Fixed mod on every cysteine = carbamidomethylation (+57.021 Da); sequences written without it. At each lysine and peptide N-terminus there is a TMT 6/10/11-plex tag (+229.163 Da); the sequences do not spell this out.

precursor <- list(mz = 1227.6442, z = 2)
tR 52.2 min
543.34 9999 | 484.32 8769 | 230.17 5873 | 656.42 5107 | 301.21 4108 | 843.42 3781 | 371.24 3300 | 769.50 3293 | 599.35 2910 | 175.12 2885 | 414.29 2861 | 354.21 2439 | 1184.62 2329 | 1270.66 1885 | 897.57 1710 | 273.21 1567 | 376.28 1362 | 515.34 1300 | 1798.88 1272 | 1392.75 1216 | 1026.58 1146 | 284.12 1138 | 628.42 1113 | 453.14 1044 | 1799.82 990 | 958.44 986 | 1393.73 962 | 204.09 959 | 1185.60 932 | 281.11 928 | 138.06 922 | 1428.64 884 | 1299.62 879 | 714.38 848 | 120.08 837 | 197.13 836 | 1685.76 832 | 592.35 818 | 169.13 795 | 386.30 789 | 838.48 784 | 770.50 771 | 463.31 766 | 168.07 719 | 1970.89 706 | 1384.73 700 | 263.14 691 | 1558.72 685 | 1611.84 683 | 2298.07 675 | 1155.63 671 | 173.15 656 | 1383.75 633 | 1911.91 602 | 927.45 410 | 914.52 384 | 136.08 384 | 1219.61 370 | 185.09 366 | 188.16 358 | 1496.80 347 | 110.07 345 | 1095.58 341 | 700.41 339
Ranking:
* ALEILQEEDLIDEDDIPVR | very strong
Elemental formula: C104[13C]4H177N24[15N]O39; Mass error: -0.1 ppm; Matched intensity: 74%; Bonds covered: 16 of 18; Neutral mass: 2453.274 Da
Peak assignments:
* 543.34 = b3
* 484.32 = y4
* 230.17 = whole tag
* 656.42 = b4
* 301.21 = b1
* 843.42 = y7
* 371.24 = y3
* 769.50 = b5
* 599.35 = y5
* 175.12 = y1
* 414.29 = b2
* 354.21 = y3-NH3
* 1184.62 = y10
* 1270.66 = b9
* 897.57 = b6
* 273.21 = a1
* 515.34 = a3
* 1798.88 = y15
* 628.42 = a4
* 958.44 = y8
* 1299.62 = y11
* 714.38 = y6
* 197.13 = internal PV
* 1685.76 = y14
* 169.13 = internal PV-CO
* 386.30 = a2
* 1611.84 = b12
* 1155.63 = b8
* 1383.75 = b10

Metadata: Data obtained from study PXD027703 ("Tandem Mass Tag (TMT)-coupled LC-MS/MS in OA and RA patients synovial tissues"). Sample from Homo sapiens. Quantitative proteomics comparing synovial tissue from rheumatoid arthritis and osteoarthritis patients undergoing joint replacement. Patient samples were pooled into three groups per disease, TMT-labelled, combined into one multiplex and fractionated by high pH reversed phase; each run is one fraction of the mixed sample. The sample: run type: fraction series; material: synovial tissue; mixed groups: rheumatoid arthritis pools and osteoarthritis pools; extract: high pH reversed-phase peptide fraction. The proteins had been digested by trypsin. MS/MS on Q Exactive, fragmentation by HCD.